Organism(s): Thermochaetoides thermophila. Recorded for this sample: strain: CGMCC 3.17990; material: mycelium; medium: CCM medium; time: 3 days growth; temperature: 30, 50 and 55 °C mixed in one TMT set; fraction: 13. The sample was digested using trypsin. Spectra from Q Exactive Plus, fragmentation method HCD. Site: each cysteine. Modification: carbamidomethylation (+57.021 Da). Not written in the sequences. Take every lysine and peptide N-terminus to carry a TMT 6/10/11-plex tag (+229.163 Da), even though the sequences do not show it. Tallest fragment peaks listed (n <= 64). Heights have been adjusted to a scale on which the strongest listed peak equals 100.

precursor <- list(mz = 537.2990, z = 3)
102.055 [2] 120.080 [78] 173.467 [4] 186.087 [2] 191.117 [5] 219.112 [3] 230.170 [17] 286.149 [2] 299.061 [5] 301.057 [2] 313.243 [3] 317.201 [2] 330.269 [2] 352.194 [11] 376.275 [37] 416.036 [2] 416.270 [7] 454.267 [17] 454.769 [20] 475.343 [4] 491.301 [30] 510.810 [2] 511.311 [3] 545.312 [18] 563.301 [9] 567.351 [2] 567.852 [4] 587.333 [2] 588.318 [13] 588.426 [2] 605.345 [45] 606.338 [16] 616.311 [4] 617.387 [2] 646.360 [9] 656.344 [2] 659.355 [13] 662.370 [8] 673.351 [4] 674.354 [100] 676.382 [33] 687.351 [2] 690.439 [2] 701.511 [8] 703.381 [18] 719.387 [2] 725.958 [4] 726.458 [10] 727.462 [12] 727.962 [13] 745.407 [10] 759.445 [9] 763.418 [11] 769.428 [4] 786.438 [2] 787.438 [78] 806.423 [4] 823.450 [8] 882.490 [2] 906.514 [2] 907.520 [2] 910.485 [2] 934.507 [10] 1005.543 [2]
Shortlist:
#1 SVEELFANDK (99%)
Molecular formula: C66[13C]8H118N14[15N]2O23 | Calculated mass: 1608.8765 Da | Precursor mass error: -0.8 ppm | Matched intensity: 70% | Cleavages seen: 9 of 9 | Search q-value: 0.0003 | Protein match: DUF431 domain-containing protein (CTHT_0063250, G0SEC4) | Measured neutral mass: 1608.875 Da | Order not shown by the fragments: none
Marked peaks:
674.35 → b4
787.44 → b5
120.08 → immonium F
605.35 → y3
376.28 → y1
676.38 → y4
491.30 → y2
545.31 → b3
230.17 → whole tag
588.32 → y3-NH3
659.36 → y4-NH3
934.51 → b6
759.45 → a5
646.36 → a4
823.45 → y5
416.27 → b2
191.12 → internal FA-CO
769.43 → b5-H2O
806.42 → y5-NH3
219.11 → internal FA
907.52 → a6 13C
186.09 → internal AN
317.20 → b1
906.51 → a6
587.33 → y3-H2O
102.06 → immonium E
1005.54 → b7
656.34 → b4-H2O